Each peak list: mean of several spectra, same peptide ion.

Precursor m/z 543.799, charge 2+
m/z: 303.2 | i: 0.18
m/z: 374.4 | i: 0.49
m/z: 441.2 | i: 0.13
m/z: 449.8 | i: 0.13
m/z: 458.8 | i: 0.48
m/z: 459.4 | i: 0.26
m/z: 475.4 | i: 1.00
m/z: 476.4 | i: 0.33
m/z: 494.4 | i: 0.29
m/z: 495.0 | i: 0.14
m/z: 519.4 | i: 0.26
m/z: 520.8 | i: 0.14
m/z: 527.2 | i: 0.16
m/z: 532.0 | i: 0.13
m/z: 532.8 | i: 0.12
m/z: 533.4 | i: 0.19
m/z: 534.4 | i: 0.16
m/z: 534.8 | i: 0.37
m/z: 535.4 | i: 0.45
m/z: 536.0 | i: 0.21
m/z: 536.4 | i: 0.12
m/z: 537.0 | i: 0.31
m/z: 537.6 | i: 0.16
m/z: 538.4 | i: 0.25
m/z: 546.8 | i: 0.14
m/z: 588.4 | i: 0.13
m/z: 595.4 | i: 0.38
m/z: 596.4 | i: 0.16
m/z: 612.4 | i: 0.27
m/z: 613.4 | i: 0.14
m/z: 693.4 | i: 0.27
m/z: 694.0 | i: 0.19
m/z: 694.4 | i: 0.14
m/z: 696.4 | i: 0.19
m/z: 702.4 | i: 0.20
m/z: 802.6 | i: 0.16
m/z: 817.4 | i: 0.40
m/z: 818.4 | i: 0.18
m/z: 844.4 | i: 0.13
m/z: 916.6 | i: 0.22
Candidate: GIVDNITAQR
Certainty: 0.99
Modifications: none
Elemental formula: C45H79N15O16
Theoretical neutral mass: 1085.5829 Da
Matched intensity: 52%
From protein: Desmoplakin-A (dspa, A0A8M2BID5)
Residues: 1837-1846
Ions assigned: 303.2 = y2; 374.4 = y3; 458.8 = y8^2; 475.4 = y4; 476.4 = y4 iso1; 534.8 = precursor-H2O^2; 588.4 = y5; 595.4 = b6-NH3; 596.4 = b6-NH3 iso1; 612.4 = b6; 613.4 = b6 iso1; 696.4 = b7-NH3; 702.4 = y6; 817.4 = y7; 818.4 = y7 iso1; 916.6 = y8

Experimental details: Sampled organism(s): Danio rerio. Fragmented by CID. The fragment scans are low resolution (about ±0.5 m/z).